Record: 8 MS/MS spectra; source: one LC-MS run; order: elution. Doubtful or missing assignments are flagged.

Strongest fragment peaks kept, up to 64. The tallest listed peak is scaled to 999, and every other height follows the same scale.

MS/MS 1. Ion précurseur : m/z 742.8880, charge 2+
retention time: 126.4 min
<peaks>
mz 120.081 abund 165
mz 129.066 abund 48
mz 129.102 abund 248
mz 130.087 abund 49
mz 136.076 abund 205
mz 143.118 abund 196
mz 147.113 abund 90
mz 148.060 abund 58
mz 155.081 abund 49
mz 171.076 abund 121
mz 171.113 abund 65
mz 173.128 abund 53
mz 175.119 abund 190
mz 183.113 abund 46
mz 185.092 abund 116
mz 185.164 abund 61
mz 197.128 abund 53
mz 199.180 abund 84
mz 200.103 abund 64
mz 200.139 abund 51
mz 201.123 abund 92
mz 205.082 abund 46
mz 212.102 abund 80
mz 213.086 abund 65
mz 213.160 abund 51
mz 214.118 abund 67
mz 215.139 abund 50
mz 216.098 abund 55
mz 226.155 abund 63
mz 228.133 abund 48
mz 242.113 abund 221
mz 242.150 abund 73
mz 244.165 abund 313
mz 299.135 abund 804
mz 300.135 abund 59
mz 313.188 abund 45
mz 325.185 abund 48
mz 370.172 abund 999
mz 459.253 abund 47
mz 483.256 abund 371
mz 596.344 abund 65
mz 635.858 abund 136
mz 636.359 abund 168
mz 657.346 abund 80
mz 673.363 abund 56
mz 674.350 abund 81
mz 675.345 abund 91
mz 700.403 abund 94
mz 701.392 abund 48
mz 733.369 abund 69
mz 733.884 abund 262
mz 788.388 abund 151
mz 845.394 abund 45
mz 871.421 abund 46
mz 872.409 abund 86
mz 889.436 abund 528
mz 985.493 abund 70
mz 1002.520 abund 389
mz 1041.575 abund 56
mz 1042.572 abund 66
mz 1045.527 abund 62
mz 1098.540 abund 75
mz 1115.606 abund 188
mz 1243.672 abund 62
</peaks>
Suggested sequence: [Formyl]-AAAGALITNTNSQPK
Estimated probability: 90%
Formula: C62H105N19O23
Cleavages seen: 11 of 14
Measured neutral mass: 1483.761 Da
Fragment assignments: 147.113: y1; 244.165: y2; 459.253: y4; 674.350: y6; 788.388: y7; 889.436: y8; 1002.520: y9; 1115.606: y10; 1243.672: y12; 171.076: b2; 242.113: b3; 299.135: b4; 370.172: b5; 483.256: b6; 596.344: b7; 129.102: y1-H2O; 130.087: y1-NH3; 226.155: y2-H2O; 871.421: y8-H2O; 872.409: y8-NH3; 985.493: y9-NH3; 214.118: a3; 733.884: p-H2O 2+; 129.066: internal AG; 197.128: internal IT-H2O; 200.103: internal AAG; 215.139: internal IT; 216.098: internal TN; 242.150: internal GAL; 313.188: internal AGAL

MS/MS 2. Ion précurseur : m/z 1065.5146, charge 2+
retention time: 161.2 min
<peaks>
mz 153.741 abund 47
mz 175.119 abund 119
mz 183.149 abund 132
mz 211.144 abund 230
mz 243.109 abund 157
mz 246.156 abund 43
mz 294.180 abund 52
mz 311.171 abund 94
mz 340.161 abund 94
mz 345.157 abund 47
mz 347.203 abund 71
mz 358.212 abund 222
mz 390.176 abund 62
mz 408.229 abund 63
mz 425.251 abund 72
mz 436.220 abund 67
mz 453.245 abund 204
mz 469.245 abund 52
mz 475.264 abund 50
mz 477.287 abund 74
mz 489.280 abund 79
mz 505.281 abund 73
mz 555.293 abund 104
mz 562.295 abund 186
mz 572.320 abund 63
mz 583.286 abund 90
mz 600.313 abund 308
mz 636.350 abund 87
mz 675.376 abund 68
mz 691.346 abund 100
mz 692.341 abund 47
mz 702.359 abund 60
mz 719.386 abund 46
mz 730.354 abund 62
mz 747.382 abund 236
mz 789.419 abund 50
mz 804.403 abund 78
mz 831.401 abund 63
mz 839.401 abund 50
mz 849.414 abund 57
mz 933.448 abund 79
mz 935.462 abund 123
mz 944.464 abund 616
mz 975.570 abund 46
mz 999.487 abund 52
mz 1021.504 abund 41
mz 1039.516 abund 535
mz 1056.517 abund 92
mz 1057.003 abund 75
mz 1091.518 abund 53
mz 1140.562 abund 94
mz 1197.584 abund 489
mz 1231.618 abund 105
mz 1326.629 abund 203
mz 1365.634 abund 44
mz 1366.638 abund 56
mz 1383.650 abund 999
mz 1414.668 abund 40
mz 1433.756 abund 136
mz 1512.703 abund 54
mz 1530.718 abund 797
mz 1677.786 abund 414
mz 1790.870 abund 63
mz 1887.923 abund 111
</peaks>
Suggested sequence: no peptide assigned
Measured neutral mass: 2129.015 Da

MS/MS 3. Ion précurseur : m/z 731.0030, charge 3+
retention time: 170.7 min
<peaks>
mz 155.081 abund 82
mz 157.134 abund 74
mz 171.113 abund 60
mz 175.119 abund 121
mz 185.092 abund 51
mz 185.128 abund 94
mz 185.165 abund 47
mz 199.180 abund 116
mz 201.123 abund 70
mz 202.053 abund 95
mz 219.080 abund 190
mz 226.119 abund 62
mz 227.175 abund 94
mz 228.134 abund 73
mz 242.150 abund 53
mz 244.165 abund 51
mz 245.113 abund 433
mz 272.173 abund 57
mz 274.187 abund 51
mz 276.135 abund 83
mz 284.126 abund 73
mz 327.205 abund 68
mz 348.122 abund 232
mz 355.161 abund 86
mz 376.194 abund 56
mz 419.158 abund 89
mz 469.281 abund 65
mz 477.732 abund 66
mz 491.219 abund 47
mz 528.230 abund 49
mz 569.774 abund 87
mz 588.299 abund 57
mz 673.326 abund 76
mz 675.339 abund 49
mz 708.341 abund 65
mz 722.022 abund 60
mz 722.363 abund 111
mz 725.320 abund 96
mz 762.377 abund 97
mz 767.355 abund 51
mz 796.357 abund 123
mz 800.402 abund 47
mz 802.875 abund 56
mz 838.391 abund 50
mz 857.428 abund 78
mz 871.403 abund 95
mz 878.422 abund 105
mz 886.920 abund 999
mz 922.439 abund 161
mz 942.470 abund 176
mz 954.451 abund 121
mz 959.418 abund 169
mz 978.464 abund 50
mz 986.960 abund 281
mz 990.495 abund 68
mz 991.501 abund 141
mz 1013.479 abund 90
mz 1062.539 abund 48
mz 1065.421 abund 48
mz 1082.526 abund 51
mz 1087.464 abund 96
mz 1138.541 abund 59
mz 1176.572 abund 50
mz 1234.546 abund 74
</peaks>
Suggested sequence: AM[Oxidation]EAPAAGDAAALAAYNNTFGR + a sodium ion in place of a proton (+21.982 Da) (site open)
Estimated probability: 90%
Measured neutral mass: 2189.987 Da
Fragment assignments: 175.119: y1; 708.341: y6; 871.403: y7; 1013.479: y9; 767.355: y15 2+; 802.875: y16 2+; 838.391: y17 2+; 886.920: y18 2+; 922.439: y19 2+; 986.960: y20 2+; 219.080: b2; 348.122: b3; 419.158: b4; 1065.421: b12; 155.081: b2-CH4SO; 284.126: b3-CH4SO; 355.161: b4-CH4SO; 725.320: p-NH3 3+; 157.134: internal AL-CO; 185.128: internal AL; 327.205: internal AAAL

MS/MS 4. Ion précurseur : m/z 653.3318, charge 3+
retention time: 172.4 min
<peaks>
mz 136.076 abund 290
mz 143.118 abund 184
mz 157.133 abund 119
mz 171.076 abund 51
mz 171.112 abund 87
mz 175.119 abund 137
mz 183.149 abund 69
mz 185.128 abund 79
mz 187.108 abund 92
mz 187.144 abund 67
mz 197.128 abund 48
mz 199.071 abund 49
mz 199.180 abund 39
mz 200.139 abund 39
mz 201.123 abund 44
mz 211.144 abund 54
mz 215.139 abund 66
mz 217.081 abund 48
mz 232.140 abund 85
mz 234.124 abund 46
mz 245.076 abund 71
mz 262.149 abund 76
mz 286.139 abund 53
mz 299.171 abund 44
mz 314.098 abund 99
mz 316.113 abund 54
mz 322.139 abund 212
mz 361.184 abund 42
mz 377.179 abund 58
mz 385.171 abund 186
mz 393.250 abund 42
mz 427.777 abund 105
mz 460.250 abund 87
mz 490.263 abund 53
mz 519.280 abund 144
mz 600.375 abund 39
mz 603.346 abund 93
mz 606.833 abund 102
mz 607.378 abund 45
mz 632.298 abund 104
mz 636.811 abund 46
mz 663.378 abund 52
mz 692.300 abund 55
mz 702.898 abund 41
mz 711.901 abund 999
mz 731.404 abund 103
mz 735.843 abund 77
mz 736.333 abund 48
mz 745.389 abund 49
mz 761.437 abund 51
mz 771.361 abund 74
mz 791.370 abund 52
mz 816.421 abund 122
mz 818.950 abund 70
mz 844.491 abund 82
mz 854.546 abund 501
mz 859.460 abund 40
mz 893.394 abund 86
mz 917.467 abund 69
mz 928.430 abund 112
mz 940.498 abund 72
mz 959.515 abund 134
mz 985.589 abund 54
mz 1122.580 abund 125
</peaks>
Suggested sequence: ESDVPIVM[Carbamidomethyl]LTALGDVADR
Estimated probability: 25%
Measured neutral mass: 1956.974 Da
Fragment assignments: 175.119: y1; 361.184: y3; 460.250: y4; 632.298: y6; 745.389: y7; 816.421: y8; 917.467: y9; 217.081: b2; 199.071: b2-H2O; 314.098: b3-H2O

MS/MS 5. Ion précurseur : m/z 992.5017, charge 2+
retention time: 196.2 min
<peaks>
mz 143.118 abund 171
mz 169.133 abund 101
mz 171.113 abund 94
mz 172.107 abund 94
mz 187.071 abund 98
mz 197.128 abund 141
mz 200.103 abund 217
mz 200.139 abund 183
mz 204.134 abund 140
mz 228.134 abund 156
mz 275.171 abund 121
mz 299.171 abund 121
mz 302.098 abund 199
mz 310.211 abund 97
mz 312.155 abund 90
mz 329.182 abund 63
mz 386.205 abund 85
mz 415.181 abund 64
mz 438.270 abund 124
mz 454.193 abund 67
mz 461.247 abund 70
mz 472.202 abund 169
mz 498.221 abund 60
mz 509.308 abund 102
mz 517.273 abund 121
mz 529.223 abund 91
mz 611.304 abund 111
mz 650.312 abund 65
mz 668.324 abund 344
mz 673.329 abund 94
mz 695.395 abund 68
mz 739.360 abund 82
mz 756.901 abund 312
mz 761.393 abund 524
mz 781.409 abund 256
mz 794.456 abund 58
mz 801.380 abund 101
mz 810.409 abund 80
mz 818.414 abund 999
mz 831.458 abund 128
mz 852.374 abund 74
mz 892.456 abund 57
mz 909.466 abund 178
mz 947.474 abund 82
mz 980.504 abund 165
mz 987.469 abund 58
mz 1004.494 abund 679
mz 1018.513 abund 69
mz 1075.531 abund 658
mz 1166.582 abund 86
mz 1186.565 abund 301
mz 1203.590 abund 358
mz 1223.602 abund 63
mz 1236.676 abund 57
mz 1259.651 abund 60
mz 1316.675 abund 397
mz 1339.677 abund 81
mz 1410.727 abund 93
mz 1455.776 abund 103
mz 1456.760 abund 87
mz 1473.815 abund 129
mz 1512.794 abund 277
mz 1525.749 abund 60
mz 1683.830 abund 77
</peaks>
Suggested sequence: unknown
Measured neutral mass: 1982.989 Da

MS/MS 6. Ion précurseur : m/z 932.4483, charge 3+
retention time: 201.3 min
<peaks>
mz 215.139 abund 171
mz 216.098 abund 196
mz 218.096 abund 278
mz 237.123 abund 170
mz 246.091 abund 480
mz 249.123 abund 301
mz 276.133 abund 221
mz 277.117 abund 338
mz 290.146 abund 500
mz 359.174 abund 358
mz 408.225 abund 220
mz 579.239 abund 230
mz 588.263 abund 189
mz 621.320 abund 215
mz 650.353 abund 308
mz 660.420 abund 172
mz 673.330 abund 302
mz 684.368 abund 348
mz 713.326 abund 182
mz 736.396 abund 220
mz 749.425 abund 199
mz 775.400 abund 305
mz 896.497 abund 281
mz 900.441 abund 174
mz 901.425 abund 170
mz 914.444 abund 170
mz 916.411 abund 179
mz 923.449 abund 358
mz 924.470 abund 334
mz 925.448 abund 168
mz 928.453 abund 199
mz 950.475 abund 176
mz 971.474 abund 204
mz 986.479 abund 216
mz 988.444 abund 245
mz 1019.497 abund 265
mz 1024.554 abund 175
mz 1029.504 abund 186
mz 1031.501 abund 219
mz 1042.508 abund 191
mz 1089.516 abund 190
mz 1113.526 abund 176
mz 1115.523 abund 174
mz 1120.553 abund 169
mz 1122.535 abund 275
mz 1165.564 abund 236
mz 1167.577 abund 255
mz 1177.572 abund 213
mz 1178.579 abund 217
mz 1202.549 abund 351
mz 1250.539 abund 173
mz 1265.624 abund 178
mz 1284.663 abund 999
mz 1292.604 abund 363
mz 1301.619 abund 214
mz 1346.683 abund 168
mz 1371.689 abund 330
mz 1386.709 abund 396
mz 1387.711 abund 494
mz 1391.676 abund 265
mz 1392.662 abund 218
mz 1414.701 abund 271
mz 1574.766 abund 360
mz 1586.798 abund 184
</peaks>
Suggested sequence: ALETSQGWDPM[Oxidation]AVVDGTDEDGPVFLK selected as M+2
Estimated probability: 80%
Measured neutral mass: 2794.323 Da (M+2 peak)
Fragment assignments: 660.420: y6; 1019.497: y9; 1120.553: y10; 1177.572: y11; 1292.604: y12; 1391.676: y13; 988.444: b9; 1178.579: y11 isotope

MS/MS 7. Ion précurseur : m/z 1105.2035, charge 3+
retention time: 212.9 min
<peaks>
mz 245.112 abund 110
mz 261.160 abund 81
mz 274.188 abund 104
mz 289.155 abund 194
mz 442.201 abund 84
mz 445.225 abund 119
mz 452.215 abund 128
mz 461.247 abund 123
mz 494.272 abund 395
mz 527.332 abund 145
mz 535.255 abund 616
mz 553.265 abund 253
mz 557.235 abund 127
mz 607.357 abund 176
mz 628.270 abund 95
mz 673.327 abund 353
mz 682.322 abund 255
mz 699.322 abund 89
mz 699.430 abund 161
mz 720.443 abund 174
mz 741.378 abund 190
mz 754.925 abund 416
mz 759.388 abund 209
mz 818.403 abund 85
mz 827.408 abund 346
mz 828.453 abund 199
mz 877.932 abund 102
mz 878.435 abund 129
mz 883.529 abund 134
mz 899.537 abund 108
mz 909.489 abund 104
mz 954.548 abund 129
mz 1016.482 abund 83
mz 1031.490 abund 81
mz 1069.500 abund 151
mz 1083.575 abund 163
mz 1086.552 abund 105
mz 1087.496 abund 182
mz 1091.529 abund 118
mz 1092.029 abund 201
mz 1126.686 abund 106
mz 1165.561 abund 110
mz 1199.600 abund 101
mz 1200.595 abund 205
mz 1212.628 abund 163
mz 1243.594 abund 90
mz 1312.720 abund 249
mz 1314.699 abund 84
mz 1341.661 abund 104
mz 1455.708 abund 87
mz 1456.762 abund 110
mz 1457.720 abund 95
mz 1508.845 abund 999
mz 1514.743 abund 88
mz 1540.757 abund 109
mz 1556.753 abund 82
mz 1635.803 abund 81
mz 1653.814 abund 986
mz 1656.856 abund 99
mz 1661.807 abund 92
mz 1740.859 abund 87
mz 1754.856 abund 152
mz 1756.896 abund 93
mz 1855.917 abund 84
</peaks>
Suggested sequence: TLVGTTDAPC[Carbamidomethyl]AIDAATTPTNEEEAYLLGYVR selected as M+1
Estimated probability: 99%
Formula: C143H226N36O52S
Cleavages seen: 17 of 30
Measured neutral mass: 3312.589 Da (M+1 peak)
Fragment assignments: 274.188: y2; 494.272: y4; 607.357: y5; 720.443: y6; 954.548: y8; 1083.575: y9; 1212.628: y10; 1341.661: y11; 1455.708: y12; 1556.753: y13; 1653.814: y14; 827.408: y14 2+; 1754.856: y15; 877.932: y15 2+; 1855.917: y16; 759.388: b8; 1016.482: b10; 1087.496: b11; 1200.595: b12; 1635.803: y14-H2O; 818.403: y14-H2O 2+; 741.378: b8-H2O; 1069.500: b11-H2O; 557.235: internal PC[Carbamidomethyl]AID; 878.435: y15 2+ isotope

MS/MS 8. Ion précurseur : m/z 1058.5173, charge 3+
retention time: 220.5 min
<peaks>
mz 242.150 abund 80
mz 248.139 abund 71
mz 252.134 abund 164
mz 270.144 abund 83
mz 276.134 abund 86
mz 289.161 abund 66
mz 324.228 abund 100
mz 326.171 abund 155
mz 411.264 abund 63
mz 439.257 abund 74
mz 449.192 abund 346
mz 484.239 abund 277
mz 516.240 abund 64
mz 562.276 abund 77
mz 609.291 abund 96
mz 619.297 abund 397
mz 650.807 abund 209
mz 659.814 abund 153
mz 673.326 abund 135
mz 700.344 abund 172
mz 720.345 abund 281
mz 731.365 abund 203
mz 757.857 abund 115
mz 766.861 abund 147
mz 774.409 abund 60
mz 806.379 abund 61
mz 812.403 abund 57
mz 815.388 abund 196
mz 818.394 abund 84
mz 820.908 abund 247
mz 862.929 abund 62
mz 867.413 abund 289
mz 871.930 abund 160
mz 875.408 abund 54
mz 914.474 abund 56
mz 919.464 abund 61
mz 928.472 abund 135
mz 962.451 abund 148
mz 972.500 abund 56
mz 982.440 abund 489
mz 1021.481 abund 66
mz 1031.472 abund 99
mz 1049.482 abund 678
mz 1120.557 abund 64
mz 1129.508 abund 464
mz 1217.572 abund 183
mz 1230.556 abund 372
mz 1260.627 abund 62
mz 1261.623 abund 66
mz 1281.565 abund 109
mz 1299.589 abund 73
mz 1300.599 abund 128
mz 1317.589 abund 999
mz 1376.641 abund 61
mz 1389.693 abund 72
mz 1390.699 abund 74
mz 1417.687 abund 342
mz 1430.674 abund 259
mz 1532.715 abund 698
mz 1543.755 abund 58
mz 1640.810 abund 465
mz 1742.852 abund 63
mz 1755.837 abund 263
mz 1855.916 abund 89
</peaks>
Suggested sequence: RPC[Carbamidomethyl]FAVSGSSPATVDPLLSTFDFTGIC[Carbamidomethyl]NR selected as M+1
Estimated probability: 99%
Formula: C138H214N38O44S2
Cleavages seen: 20 of 28
Measured neutral mass: 3172.530 Da (M+1 peak)
Fragment assignments: 289.161: y2; 449.192: y3; 562.276: y4; 619.297: y5; 720.345: y6; 867.413: y7; 982.440: y8; 1129.508: y9; 1230.556: y10; 1317.589: y11; 1430.674: y12; 1543.755: y13; 1640.810: y14; 820.908: y14 2+; 1755.837: y15; 731.365: b6; 818.394: b7; 962.451: b9; 1049.482: b10; 1217.572: b12; 609.291: b12 2+; 659.814: b13 2+; 1417.687: b14; 1532.715: b15; 766.861: b15 2+; 815.388: b16 2+; 1742.852: b17; 871.930: b17 2+; 928.472: b18 2+; 1299.589: y11-H2O; 812.403: y14-NH3 2+; 1031.472: b10-H2O; 516.240: b10-H2O 2+; 1300.599: b13-H2O; 650.807: b13-H2O 2+; 700.344: b14-H2O 2+; 757.857: b15-H2O 2+; 806.379: b16-H2O 2+; 862.929: b17-H2O 2+; 919.464: b18-H2O 2+; 1021.481: a10; 1389.693: a14; 252.134: internal PAT-H2O; 270.144: internal PAT; 324.228: internal PLL; 326.171: internal DPL; 439.257: internal DPLL; 484.239: internal PATVD; 1390.699: a14 isotope

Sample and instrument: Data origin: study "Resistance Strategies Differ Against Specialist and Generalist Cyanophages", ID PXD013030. The sample: organism: Synechococcus; treatment: cyanophage infection. The proteins underwent trypsin digestion. Instrument: Q Exactive (fragmentation by HCD).